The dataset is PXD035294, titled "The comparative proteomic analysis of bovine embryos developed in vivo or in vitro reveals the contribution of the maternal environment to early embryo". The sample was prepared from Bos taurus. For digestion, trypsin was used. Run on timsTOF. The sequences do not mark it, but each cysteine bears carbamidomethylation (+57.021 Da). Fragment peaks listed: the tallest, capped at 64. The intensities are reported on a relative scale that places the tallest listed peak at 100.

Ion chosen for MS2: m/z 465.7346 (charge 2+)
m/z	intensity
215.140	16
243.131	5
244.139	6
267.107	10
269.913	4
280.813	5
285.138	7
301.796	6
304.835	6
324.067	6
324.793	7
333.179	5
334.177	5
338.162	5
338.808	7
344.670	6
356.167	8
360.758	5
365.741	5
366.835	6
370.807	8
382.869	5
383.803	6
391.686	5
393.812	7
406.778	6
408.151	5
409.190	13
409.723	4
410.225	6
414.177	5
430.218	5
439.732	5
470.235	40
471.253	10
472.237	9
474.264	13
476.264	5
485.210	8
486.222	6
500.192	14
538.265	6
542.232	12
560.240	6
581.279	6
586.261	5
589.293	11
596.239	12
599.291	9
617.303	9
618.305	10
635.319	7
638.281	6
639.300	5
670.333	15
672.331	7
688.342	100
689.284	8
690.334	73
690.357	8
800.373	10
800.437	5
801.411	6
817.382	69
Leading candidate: LEAFHEGK (prob. 99%)
Mods: none; Elemental formula: C42H63N11O13; Calculated monoisotopic mass: 929.4607 Da; Share of listed intensity explained: 45%; Backbone bonds with an ion: 5 of 7; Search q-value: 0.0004; Protein match: Scaffold attachment factor B2 (SAFB2, A0AAA9S1Z4); Precursor neutral mass: 929.455 Da; Order not shown by the fragments: E6-K8
Interpreted peaks: 215.140 [a2] | 243.131 [b2] | 267.107 [internal HE] | 333.179 [y3] | 344.670 [y6++] | 409.190 [y7++] | 414.177 [internal FHE] | 470.235 [y4] | 485.210 [internal EAFH] | 599.291 [y5-H2O] | 617.303 [y5] | 670.333 [y6-H2O] | 688.342 [y6] | 800.373 [y7-NH3] | 817.382 [y7]